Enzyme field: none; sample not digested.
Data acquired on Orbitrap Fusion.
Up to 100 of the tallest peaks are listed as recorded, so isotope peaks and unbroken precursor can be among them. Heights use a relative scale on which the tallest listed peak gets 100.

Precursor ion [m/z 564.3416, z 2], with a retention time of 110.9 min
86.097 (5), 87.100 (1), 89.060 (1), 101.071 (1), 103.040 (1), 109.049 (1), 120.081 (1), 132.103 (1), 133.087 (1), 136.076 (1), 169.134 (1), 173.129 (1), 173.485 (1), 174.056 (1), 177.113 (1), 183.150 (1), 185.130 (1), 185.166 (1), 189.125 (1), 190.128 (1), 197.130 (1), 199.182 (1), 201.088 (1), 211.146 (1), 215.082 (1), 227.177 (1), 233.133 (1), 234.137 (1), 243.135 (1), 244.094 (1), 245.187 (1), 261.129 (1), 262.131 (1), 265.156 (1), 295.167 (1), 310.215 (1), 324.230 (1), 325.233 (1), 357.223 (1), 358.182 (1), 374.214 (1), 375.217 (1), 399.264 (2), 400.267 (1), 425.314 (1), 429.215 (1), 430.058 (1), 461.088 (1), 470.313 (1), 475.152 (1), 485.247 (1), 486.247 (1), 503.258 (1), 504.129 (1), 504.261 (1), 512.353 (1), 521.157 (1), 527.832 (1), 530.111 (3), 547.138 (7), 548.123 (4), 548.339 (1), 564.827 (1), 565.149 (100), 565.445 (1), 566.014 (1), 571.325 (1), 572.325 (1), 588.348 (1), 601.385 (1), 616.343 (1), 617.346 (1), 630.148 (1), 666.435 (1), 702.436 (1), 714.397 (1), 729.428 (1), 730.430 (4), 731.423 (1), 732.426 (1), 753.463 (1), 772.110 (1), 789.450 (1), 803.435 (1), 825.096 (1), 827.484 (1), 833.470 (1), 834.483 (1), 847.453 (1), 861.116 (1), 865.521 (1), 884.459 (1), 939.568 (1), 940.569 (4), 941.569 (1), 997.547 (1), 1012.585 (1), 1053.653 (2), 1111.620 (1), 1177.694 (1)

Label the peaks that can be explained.
189.125 is y(2) +LG; 399.264 is y(4) +PL; 512.353 is y(5) +I; 261.129 is b(2) +M[Oxidation]L; 374.214 is b(3) +L; 503.258 is b(4) +E; 616.343 is b(5) +L; 729.428 is b(6) +I; 939.568 is b(8) +PL; 197.130 is b(2)-CH4SO; 310.215 is b(3)-CH4SO; 485.247 is b(4)-H2O; 233.133 is a(2); 588.348 is a(5); 324.230 is int(LIP); 86.097 is imm L/I; 87.100 is imm L/I 13C; 190.128 is y(2) 13C; 234.137 is a(2) 13C; 262.131 is b(2) 13C; 375.217 is b(3) 13C; 400.267 is y(4) 13C; 486.247 is b(4)-H2O 13C; 504.261 is b(4) 13C

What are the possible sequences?
M[Oxidation]LLELIPLLG
P(correct): 99%
Runners-up: -

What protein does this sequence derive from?
T cell receptor alpha variable 8-3 (TRAV8-3, A0A0A6YYJ7), residues 1 to 10.